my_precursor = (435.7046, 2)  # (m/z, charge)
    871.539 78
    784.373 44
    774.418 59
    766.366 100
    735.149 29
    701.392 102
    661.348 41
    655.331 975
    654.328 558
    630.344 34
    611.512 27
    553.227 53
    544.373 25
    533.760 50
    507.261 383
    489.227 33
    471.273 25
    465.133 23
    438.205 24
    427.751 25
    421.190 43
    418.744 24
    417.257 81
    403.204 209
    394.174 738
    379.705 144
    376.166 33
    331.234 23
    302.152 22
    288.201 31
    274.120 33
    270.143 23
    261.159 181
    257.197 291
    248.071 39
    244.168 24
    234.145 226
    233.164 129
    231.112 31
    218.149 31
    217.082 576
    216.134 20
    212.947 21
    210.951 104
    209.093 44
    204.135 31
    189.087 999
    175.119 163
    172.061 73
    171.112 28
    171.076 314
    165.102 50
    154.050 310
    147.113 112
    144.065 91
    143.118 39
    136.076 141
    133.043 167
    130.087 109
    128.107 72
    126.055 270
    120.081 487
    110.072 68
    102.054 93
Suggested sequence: SEFLC[Carbamidomethyl]SK
Certainty: 98%
Other contenders: none
Modified residues: carbamidomethylation on C5
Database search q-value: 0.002
Protein match: Uncharacterized protein, isoform B (Dmel\CG15824, Q9VPV1)
Location: 780-786
Species: Drosophila melanogaster
Residues whose order the peaks leave open: S1-E2
Annotation:
189.087,a2
394.174,y3
217.082,b2
654.328,y5
120.081,imm. F
507.261,y4
234.145,y2
261.159,internal-FL
133.043,imm. C(cam)
233.164,internal-FL-CO
147.113,y1
130.087,y1-NH3
102.054,imm. E
421.190,internal-FLC[Carbamidomethyl]
248.071,internal-C[Carbamidomethyl]S
274.120,internal-LC[Carbamidomethyl]
376.166,y3-H2O
216.134,y2-H2O

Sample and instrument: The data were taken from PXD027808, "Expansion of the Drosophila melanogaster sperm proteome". organism=Drosophila melanogaster. Conditions of this sample: strain: w1118; material: sperm from seminal vesicles; time: 7 days old; medium: cornmeal medium. Protease for the digest: trypsin. The spectra were recorded on Q Exactive.